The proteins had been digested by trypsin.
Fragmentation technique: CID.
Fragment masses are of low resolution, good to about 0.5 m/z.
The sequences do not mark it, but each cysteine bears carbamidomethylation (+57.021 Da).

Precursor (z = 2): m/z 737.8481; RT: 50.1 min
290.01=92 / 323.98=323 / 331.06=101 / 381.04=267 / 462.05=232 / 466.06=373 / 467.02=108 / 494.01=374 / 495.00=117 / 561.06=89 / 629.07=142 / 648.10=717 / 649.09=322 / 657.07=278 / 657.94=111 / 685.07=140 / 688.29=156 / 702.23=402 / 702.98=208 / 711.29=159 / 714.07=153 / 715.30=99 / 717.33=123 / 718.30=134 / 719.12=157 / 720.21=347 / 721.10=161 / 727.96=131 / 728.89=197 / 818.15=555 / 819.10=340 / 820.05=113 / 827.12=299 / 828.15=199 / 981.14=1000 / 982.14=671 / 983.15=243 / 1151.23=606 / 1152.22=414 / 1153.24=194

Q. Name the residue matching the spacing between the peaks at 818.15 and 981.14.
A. The two peaks differ by 162.99; this matches tyrosine (Y), residue mass 163.06.

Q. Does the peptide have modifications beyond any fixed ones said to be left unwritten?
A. No, nothing to report.

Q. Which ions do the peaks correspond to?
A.
ion	m/z
y(4)	462.05
y(5)	561.06
y(6)	648.10
y(8)	818.15
y(9)	981.14
y(11)	1151.23
b(2)	323.98
b(4)	494.01
b(5)	657.07
b(6)	714.07
b(7)	827.12
a(4)	466.06
a(5)	629.07
b(3) or y(7)++	381.04
p-H2O++	728.89
b(4) 13C	495.00
y(6) 13C	649.09
b(5) 13C	657.94
y(8) 13C	819.10
b(7) 13C	828.15
y(9) 13C	982.14
y(11) 13C	1152.22

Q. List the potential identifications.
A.
1) YCGIYGISVGEEK (prob. 0.99)